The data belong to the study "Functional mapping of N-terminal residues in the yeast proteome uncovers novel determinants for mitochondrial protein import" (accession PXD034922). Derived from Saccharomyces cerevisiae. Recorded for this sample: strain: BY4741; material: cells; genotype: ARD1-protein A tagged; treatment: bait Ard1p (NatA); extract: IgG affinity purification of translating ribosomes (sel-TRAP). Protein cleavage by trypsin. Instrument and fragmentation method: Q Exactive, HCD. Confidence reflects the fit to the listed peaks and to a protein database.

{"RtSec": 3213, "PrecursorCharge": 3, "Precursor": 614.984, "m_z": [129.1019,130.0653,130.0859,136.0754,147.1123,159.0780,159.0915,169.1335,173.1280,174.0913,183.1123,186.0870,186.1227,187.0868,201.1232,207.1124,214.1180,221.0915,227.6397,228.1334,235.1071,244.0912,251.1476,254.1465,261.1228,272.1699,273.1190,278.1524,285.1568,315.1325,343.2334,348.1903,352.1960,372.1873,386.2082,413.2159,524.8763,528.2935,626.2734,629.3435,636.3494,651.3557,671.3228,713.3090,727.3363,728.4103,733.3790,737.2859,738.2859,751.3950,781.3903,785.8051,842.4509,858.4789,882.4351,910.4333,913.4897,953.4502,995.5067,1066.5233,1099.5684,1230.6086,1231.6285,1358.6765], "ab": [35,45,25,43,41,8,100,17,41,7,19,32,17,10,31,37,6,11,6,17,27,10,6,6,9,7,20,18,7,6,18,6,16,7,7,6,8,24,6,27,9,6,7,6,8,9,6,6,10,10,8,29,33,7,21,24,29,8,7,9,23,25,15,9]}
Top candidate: LSANVQMWANVTHIMK, 99%
PTMs: none | Elemental formula: C81H131N23O22S2 | Monoisotopic mass: 1841.9280 Da | Share of listed intensity explained: 59% | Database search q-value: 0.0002 | Protein: Dimethyladenosine transferase (DIM1, P41819) | Protein positions: 175-190 | Taxon: Saccharomyces cerevisiae | Observed mass: 1841.930 Da | Order not shown by the fragments: L1-S2, A3-V5, H13-I14
Explained peaks: y1-H2O+ 129.1019; y1-NH3+ 130.0859; y1+ 147.1123; imm. W 159.0915; a2+ 173.1280; b2-H2O+ 183.1123; internal AN 186.0870; internal NV-CO 186.1227; b2+ 201.1232; internal NV 214.1180; internal VQ 228.1334; internal HI 251.1476; b3-H2O+ 254.1465; y2-NH3+ 261.1228; internal SAN 273.1190; y2+ 278.1524; internal ANV 285.1568; internal THI 352.1960; internal SANV 372.1873; y7-NH3++ 413.2159; y4+ 528.2935; y5+ 629.3435; y11-NH3++ 671.3228; b7-NH3+ 727.3363; y6+ 728.4103; y7+ 842.4509; y8+ 913.4897; y9+ 1099.5684; y10+ 1230.6086; y11+ 1358.6765